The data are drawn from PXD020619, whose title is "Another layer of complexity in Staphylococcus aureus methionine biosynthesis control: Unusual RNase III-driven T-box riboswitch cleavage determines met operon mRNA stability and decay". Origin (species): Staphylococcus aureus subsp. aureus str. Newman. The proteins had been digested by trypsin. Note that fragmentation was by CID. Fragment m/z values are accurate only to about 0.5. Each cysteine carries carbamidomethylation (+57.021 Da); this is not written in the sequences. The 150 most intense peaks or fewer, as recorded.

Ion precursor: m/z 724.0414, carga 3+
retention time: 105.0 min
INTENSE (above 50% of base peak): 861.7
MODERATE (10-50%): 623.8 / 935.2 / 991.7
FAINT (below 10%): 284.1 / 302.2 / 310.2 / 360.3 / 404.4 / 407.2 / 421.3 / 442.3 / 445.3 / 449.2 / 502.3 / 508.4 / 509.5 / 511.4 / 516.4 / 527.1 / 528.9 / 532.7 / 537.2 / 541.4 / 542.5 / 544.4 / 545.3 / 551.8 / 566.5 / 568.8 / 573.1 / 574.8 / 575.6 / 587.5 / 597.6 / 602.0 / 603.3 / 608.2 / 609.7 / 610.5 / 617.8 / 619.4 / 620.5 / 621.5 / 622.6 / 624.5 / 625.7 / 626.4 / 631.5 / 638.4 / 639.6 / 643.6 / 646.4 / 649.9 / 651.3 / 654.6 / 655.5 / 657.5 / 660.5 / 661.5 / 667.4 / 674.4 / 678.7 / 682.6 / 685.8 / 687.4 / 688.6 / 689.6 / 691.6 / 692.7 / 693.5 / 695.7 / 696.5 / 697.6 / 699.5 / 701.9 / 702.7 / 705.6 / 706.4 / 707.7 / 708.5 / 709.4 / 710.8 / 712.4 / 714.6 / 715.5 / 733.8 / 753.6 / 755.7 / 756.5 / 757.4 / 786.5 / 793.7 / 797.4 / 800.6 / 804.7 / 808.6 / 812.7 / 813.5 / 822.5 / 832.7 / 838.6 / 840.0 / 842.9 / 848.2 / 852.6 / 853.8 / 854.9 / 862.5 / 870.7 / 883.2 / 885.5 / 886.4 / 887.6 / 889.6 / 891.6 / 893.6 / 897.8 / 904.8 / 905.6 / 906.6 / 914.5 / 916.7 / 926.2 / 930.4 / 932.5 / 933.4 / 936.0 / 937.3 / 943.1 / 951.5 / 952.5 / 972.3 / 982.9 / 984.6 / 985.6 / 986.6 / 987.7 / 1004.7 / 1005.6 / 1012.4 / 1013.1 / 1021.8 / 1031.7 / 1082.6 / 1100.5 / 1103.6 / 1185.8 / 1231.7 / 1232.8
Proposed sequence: STIFPNFIGHTFAVYDGRK
How sure: 98%
Modifications: none | Molecular formula: C102H148N26O27 | Calculated mass: 2169.1007 Da | Explained intensity: 54% | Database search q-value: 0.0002 | Source protein: Small ribosomal subunit protein uS19 (rpsS, A6QJ88) | Location: 38-56 | Species: Staphylococcus aureus
Assignments: 284.1 = b3-H2O, 574.8 = y15+++, 623.8 = y16+++, 638.4 = y5, 661.5 = y17+++, 682.6 = y12++, 852.6 = y15-H2O++, 861.7 = y15++, 935.2 = y16++, 991.7 = y17++